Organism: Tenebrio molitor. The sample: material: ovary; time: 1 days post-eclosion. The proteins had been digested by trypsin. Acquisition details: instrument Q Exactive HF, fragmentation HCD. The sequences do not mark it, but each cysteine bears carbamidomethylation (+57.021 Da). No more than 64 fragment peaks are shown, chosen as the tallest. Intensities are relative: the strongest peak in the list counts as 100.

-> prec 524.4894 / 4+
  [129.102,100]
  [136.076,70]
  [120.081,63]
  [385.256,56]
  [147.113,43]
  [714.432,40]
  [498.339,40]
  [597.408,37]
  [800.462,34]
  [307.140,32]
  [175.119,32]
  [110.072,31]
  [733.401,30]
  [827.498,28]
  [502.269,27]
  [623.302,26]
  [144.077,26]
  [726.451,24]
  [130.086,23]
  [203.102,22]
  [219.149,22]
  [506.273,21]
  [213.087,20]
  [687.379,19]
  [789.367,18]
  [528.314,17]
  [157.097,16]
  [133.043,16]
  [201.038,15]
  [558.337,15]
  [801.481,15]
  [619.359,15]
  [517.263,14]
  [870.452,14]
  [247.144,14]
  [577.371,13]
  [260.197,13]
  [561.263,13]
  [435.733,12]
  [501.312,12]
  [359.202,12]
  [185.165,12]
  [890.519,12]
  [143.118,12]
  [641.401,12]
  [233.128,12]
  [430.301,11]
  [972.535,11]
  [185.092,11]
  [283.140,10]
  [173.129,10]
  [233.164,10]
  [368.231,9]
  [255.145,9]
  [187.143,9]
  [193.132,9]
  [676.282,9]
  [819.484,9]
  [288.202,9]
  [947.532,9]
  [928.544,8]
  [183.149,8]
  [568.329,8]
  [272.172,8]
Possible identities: {"DGKPYCEPDYHNLFSPR": "99%"}
Elemental formula: C93H131N25O29S
Share of listed intensity explained: 30%
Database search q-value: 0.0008
Protein's organism: Tenebrio molitor
Precursor neutral mass: 2093.928 Da
Order not shown by the fragments: D1-Y5, C6-E7, P8-D9
Marked peaks: 110.072 Imm-H; 120.081 Imm-F; 133.043 Imm-C(cam); 136.076 Imm-Y; 175.119 y1; 255.145 y2-NH3; 272.172 y2; 283.140 b3-H2O; 359.202 y3; 435.733 y7++; 506.273 y4; 517.263 y8++; 561.263 b5; 619.359 y5; 623.302 y10++; 733.401 y6; 870.452 y7
Probably co-isolated: KVATQLTTEVLPIR (3+, m/z 523.65): 288.202 y2; 385.256 y3; 498.339 y4; 528.314 b5; 597.408 y5; 641.401 b6; 726.451 y6; 827.498 y7; 928.544 y8; 972.535 b9